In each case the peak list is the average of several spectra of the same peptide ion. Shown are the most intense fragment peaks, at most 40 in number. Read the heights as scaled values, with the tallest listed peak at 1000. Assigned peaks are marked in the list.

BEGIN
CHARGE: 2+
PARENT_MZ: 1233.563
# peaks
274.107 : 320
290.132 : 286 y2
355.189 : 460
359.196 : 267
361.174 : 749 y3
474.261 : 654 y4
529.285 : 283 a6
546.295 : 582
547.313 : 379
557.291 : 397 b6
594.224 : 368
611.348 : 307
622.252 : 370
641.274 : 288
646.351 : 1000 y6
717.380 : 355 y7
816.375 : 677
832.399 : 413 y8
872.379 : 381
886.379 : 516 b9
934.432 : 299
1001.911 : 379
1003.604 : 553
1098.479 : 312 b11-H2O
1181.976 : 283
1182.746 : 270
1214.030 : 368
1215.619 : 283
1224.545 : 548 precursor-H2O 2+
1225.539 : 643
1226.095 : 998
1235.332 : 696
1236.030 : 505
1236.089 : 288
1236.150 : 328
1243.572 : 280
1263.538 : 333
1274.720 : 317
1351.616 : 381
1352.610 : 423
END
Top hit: ATDGIVEEATEEELM(+15.99)DATALADR
Confidence in the match: fairly high, 90%
Modified residues: oxidation on M15; Theoretical neutral mass: 2465.1115 Da; Explained intensity: 31%

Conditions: The sample was taken from Zea mays. Fragmentation technique: CID.